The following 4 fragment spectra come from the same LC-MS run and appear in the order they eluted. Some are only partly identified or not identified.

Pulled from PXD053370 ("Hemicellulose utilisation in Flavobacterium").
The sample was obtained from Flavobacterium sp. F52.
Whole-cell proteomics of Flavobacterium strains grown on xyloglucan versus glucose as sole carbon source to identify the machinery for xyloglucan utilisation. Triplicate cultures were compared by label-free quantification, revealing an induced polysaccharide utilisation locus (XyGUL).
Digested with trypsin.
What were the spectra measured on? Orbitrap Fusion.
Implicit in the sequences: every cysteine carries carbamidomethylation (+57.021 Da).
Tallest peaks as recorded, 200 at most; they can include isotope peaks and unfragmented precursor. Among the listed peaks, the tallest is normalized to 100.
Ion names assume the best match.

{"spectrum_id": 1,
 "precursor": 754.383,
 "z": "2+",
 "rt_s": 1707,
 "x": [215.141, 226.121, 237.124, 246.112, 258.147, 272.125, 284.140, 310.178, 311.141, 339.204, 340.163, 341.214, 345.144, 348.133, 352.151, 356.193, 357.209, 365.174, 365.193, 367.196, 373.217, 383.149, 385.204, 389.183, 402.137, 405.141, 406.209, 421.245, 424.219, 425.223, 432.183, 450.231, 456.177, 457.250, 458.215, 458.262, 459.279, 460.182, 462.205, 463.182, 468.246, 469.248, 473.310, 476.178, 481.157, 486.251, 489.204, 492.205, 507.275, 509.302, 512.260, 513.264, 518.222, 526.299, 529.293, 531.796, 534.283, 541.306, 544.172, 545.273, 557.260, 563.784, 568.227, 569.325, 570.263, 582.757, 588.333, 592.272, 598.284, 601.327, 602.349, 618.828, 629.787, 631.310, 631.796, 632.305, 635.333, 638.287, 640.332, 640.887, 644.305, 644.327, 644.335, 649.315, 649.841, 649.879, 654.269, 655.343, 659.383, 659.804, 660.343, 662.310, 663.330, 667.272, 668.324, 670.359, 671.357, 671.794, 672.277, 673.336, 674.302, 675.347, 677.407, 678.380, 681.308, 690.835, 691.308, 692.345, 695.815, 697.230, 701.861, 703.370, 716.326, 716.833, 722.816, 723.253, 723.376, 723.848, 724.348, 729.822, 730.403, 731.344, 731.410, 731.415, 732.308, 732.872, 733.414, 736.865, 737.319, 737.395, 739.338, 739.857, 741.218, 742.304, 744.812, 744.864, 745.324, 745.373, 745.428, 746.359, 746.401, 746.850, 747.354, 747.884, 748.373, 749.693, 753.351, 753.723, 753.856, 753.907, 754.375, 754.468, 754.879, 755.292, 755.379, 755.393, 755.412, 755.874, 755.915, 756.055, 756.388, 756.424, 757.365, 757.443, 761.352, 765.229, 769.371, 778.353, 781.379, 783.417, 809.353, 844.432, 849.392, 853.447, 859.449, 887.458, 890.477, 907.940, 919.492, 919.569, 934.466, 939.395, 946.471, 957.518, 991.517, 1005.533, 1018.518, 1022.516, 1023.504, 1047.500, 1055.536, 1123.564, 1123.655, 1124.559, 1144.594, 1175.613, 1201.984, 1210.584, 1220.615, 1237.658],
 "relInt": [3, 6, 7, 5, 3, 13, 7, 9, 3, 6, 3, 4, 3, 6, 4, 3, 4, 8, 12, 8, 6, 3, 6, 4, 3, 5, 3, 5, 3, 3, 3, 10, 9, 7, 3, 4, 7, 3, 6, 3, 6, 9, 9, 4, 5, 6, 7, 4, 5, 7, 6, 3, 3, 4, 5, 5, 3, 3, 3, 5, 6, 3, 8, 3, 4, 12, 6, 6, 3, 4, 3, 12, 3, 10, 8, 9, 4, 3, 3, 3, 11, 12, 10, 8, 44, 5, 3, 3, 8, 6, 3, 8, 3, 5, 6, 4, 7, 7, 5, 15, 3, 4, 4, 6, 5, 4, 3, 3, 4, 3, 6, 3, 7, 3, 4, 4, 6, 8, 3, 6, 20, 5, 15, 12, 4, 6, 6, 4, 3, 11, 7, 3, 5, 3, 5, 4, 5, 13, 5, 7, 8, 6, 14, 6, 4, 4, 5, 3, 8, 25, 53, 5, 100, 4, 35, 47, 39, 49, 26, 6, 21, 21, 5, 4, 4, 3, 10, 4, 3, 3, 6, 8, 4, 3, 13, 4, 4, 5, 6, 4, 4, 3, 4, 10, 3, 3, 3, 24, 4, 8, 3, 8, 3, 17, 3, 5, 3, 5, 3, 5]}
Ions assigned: y4 at 473.310, y5 +D at 588.333, y6 +A at 659.383, y7 +A at 730.403, y8 +E at 859.449, y9 +Y at 1022.516, y10 +T at 1123.564, y11^2 +L at 618.828, b3 +(+26)-SGT at 272.125, b4 +L at 385.204, b5 +T at 486.251, b6 +Y at 649.315, b7 +E at 778.353, b8 +A at 849.392, y12-H2O^2 at 660.343, b4-H2O at 367.196, b5-H2O at 468.246, b6-H2O at 631.310, a5 at 458.262, p-H2O^2 at 745.373, y7 M+1 at 731.410
Putative peptide: (+26)-SGTLTYEAADQVVK
Assignment confidence: 0.80
Alternatives: n/a

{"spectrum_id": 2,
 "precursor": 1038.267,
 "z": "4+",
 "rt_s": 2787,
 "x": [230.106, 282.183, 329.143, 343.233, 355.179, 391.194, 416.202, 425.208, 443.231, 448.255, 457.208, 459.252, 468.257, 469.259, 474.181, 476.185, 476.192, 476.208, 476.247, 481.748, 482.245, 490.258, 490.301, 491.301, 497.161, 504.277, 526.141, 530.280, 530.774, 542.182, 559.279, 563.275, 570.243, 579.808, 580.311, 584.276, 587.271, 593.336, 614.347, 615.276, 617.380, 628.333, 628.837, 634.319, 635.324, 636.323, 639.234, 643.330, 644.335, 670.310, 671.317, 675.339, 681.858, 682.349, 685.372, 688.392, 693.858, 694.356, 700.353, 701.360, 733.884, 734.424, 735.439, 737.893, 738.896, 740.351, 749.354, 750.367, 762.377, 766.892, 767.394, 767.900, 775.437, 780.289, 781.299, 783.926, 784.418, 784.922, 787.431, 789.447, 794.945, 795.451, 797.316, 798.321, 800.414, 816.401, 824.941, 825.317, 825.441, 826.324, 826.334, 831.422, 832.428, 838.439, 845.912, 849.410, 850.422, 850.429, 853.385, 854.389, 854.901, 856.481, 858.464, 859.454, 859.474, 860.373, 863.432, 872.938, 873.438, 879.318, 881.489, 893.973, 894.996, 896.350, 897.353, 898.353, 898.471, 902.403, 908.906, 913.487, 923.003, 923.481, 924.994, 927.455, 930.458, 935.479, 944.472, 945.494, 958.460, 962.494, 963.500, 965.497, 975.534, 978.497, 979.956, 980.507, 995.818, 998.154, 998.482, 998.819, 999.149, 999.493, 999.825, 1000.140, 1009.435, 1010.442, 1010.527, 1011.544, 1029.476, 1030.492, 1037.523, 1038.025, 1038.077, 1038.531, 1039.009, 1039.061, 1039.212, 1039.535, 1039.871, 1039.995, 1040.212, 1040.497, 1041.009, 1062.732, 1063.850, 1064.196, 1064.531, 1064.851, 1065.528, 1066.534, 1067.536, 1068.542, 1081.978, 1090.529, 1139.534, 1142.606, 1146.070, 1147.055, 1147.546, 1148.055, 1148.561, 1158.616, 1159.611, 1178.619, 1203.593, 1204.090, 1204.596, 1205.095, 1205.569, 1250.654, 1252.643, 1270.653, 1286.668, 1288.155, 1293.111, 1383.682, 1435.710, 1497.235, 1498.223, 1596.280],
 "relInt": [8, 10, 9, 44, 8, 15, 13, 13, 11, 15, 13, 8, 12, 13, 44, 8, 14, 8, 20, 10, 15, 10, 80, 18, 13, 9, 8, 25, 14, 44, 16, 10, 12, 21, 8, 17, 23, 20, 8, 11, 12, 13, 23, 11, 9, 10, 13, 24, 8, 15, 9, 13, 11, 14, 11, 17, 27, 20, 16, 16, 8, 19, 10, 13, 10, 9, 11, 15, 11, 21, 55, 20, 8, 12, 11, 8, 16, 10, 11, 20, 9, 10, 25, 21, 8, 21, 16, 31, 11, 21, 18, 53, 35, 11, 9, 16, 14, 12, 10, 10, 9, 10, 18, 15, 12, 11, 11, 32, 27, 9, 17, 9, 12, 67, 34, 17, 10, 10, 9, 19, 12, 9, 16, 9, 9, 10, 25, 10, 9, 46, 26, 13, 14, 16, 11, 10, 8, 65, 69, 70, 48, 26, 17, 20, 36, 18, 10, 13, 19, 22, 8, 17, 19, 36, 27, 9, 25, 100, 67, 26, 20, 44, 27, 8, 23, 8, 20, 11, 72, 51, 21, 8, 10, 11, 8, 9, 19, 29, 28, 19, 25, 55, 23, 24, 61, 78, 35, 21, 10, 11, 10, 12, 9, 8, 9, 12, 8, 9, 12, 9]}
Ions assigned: y3 +PVK at 343.233, y4 +F at 490.301, y6 +MI at 734.424, y7 +F at 881.489, y8 +E at 1010.527, y10^2 +FQ at 643.330, y13^2 +PIA at 783.926, y21^2 at 1147.055, y22^2 +I at 1203.593, y27^3 at 998.154, b5 at 476.247, b6 +S at 563.275, b7 +A at 634.319, b9 +NT at 849.410, b10 +L at 962.494, b12 +PV at 1158.616, b10-H2O at 944.472, b30-NH3^2 at 1498.223, a5 at 448.255, int. API at 282.183, int. PMMN at 474.181, int. PMMNI at 587.271, int. PMMNII at 700.353, y4 M+1 at 491.301, b7 M+1 at 635.324, b10 M+1 at 963.500, y27^3 M+1 at 998.482, y27^3 M+2 at 998.819, y27^3 M+3 at 999.149, b12 M+1 at 1159.611, y22^2 M+1 at 1204.090, y22^2 M+2 at 1204.596, y22^2 M+3 at 1205.095
Putative peptide: YVGGVSANTLPVPMMNIIN(deam)GGSHSDAPIAFQEFMIFPVK
Assignment confidence: 0.55
Alternatives: YVGGVSANTLPVPMMNIINGGSHSDAPIAFQ(deam)EFMIFPVK [0.10]

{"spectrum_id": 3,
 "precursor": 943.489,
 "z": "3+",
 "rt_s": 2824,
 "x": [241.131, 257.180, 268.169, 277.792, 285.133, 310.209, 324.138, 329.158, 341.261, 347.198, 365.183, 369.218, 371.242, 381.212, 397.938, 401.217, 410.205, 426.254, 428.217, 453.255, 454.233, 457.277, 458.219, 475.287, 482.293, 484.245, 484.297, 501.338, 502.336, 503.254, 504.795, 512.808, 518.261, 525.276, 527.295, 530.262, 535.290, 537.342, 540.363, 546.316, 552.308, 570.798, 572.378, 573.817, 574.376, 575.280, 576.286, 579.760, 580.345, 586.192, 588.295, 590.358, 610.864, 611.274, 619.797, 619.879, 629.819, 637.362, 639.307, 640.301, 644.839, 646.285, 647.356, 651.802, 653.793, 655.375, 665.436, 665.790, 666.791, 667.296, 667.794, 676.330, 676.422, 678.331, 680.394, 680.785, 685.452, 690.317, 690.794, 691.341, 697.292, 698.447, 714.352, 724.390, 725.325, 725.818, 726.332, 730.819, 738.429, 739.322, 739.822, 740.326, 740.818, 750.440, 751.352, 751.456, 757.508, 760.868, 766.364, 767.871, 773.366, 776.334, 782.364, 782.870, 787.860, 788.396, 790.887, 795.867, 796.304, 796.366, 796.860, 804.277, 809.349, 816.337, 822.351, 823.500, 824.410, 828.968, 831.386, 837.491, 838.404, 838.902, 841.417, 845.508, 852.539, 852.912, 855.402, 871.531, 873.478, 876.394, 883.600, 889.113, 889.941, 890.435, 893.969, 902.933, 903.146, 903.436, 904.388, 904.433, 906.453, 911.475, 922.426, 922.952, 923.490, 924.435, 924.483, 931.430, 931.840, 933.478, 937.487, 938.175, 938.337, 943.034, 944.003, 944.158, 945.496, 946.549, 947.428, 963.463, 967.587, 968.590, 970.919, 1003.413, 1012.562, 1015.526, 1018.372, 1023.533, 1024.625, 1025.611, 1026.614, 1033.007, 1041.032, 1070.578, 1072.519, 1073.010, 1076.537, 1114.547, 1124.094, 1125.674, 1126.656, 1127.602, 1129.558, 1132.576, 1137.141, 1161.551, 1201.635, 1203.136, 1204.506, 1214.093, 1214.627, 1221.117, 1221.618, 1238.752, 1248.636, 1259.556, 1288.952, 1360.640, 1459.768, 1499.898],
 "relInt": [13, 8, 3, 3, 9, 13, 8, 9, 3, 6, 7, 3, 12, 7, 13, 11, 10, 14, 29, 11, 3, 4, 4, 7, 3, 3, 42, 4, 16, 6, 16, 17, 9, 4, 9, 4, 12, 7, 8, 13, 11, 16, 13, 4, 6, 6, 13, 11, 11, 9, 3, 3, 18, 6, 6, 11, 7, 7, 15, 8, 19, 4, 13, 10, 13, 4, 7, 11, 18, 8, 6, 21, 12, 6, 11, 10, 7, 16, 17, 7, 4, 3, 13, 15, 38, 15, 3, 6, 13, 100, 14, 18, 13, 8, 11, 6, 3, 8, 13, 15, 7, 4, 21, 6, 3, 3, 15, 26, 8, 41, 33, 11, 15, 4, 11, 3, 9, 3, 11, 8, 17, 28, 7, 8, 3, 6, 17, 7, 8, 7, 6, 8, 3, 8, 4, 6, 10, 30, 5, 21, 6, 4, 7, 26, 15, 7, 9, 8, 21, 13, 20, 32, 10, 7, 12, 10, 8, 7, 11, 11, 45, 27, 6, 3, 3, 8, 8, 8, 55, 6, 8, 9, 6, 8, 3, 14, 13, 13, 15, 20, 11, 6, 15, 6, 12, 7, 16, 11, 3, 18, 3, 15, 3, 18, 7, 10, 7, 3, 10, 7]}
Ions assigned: y4 at 501.338, y5 +A at 572.378, y6 +L at 685.452, y9 +PNA at 967.587, y9^2 at 484.297, y10 +G at 1024.625, y10^2 at 512.808, y11 +T at 1125.674, y12 +L at 1238.752, y12^2 at 619.879, y13^2 +L at 676.422, y21^2 at 1127.602, b5 at 428.217, b6 +F at 575.280, b7 +D at 690.317, b13^2 at 665.790, b14^2 +F at 739.322, b15^2 +L at 795.867, b17^2 +LT at 902.933, b18^2 +G at 931.430, b21^2 +PNA at 1072.519, b24^2 +LAL at 1221.117, y12-H2O^2 at 610.864, b5-H2O at 410.205, b14-NH3^2 at 730.819, b18-H2O^2 at 922.426, p-H2O^3 at 937.487, int. PNALAL at 580.345, b14^2 M+1 at 739.822, b14^2 M+2 at 740.326, b15^2 M+1 at 796.366, b15^2 M+2 at 796.860, y9 M+1 at 968.590, b24^2 M+1 at 1221.618
Putative peptide: N(deam)GVGVFDVSHMGEFLLTGPNALALIQK
Assignment confidence: 0.85
Alternatives: n/a
Protein: Aminomethyltransferase (gcvT, A0ABY0LHD1)
Order not fixed by the main ion series: N1-V5, V8-E13, P19-A21, I25-K27

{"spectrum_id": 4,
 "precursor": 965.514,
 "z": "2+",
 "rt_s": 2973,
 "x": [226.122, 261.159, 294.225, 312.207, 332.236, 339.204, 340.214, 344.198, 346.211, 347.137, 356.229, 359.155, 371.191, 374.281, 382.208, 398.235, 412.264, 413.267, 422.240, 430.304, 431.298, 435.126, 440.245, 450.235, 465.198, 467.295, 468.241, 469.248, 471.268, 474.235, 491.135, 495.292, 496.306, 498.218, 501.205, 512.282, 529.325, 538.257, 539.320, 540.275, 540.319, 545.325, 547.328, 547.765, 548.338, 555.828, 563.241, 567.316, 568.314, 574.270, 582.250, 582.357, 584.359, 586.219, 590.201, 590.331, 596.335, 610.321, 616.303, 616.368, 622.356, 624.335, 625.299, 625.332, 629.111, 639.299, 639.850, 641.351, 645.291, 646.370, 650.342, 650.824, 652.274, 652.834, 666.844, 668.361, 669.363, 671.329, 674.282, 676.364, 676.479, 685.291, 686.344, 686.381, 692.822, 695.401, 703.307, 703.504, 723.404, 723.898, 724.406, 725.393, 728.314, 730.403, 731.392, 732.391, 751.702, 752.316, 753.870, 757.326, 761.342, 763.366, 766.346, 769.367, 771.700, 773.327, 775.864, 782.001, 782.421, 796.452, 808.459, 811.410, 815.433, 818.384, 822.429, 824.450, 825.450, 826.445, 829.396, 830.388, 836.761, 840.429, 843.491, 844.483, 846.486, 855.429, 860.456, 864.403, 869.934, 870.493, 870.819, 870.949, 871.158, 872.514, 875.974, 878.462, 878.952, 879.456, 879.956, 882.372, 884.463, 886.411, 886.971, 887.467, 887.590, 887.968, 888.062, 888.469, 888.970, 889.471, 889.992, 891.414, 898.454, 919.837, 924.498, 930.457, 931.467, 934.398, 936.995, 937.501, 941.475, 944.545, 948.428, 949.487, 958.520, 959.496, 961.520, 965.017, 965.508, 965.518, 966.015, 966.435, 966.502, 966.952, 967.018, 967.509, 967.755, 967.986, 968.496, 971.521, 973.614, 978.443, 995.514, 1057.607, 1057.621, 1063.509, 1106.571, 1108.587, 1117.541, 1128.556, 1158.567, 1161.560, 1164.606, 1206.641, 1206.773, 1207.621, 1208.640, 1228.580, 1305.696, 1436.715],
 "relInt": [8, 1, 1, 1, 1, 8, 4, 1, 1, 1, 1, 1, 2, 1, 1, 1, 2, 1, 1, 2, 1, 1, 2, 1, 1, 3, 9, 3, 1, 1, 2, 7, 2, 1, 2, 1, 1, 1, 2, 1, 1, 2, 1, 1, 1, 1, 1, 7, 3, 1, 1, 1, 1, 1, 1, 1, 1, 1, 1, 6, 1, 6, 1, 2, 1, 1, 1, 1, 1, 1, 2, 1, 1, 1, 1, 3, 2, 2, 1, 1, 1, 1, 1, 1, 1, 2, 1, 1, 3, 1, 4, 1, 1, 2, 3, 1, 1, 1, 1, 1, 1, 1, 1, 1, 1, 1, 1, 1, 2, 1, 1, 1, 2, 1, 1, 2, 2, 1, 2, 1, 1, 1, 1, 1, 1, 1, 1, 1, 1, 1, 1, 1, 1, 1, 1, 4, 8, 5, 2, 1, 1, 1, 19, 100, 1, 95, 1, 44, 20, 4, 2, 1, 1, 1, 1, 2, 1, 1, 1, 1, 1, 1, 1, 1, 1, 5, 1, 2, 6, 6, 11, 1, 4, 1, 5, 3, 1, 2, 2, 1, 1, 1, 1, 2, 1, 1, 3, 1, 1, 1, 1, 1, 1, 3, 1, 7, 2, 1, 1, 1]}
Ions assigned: y4 at 430.304, y5 +N(deam) at 545.325, y6 +A at 616.368, y7 +D at 731.392, y8 +I at 844.483, y9 +D at 959.496, y10 +F at 1106.571, y11 +T at 1207.621, y16^2 at 887.467, y17^2 +V at 936.995, b4 at 382.208, b5 +I at 495.292, b6 +E at 624.335, b7 +V at 723.404, b8 +T at 824.450, b9 +F at 971.521, y16-H2O^2 at 878.462, y16-NH3^2 at 878.952, a5 at 467.295, a8 at 796.452, p^2 at 965.508, int. PQI at 339.204, int. QIE at 371.191, int. PQIEV at 567.316, int. PQIEVT at 668.361, int. PQIEVT M+1 at 669.363, y7 M+1 at 732.391, b8 M+1 at 825.450, y16-NH3^2 M+1 at 879.456, y16-NH3^2 M+2 at 879.956, y16^2 M+1 at 887.968, y16^2 M+2 at 888.469, y16^2 M+3 at 888.970, y17^2 M+1 at 937.501, p^2 M+1 at 966.015
Putative peptide: GVPQIEVTFDIDAN(deam)GIIK
Assignment confidence: 0.90
Alternatives: n/a
Order not fixed by the main ion series: P3-Q4, G15-K18